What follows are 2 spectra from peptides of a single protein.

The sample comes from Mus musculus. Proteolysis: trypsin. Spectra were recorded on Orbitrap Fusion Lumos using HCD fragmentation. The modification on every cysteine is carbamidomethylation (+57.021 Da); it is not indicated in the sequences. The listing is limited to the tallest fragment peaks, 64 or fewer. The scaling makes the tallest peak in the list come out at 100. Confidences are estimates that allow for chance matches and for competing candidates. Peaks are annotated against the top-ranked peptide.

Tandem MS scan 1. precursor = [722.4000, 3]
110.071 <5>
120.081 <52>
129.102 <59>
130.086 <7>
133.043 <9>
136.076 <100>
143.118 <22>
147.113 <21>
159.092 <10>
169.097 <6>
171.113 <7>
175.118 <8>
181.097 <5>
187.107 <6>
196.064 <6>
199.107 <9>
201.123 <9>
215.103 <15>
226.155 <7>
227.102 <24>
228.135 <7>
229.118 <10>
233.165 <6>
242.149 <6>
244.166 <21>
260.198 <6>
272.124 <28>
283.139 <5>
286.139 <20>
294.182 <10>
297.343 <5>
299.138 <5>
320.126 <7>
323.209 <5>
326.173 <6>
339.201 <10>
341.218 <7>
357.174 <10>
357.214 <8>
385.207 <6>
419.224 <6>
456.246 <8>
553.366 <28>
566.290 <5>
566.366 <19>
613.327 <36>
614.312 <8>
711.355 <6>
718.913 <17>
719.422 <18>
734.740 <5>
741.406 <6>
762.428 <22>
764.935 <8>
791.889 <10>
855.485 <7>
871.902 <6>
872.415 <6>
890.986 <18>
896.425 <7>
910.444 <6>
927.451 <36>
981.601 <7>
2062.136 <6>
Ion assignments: 147.113 is y1 +K; 260.198 is y2 +I; 553.366 is y5 +PPV; 981.601 is y9; 718.913 is y13^2; 762.428 is y14^2 +S; 855.485 is y15^2 +W; 890.986 is y16^2 +A; 215.103 is b2 +VD; 272.124 is b3 +G; 385.207 is b4 +I; 456.246 is b5 +A; 129.102 is y1-H2O; 130.086 is y1-NH3; 711.355 is b7-H2O; 187.107 is a2; 357.214 is a4; 242.149 is internal-GIA; 286.139 is internal-DGI; 294.182 is internal-PPV; 357.174 is internal-DGIA; 159.092 is immonium W
Putative peptide: VDGIAWSPETKLDSLPPVIK, probability 0.99

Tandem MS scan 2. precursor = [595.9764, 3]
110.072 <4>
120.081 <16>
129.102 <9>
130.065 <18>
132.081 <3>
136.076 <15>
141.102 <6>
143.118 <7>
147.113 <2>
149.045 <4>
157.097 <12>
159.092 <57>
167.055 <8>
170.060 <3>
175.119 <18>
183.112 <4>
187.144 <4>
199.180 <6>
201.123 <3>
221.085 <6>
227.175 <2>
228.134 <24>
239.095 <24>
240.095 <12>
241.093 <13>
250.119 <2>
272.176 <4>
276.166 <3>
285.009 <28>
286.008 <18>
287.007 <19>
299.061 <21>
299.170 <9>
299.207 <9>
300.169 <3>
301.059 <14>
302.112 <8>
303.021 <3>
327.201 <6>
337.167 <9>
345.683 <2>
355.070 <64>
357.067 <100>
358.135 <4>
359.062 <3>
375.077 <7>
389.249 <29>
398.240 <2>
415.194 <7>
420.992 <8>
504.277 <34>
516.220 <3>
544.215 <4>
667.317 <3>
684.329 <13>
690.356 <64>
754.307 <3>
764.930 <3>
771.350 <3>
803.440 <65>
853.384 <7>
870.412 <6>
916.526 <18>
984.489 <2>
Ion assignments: 175.119 is y1 +R; 276.166 is y2 +T; 389.249 is y3 +I; 504.277 is y4 +D; 690.356 is y5 +W; 345.683 is y5^2; 803.440 is y6 +I; 916.526 is y7 +I; 157.097 is b2 +VG; 228.134 is b3 +A; 327.201 is b4 +V; 398.240 is b5 +A; 684.329 is b8 +GND; 870.412 is b9 +W; 337.167 is y5-NH3^2; 853.384 is b9-NH3; 129.102 is a2; 299.207 is a4; 199.180 is internal-II-CO; 227.175 is internal-II; 272.176 is internal-WI-CO; 299.170 is internal-GAVA; 300.169 is internal-WI; 302.112 is internal-DW; 358.135 is internal-AGND; 415.194 is internal-DWI; 159.092 is immonium W
Putative peptide: VGAVAGNDWIIWDITR, probability 0.90

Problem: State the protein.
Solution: Nucleoporin Nup37 (Nup37, Q9CWU9).

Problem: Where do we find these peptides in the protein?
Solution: VDGIAWSPETKLDSLPPVIK (75-94), VGAVAGNDWIIWDITR (224-239).

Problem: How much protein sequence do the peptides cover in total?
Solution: 36 of 326 residues, which is 11%.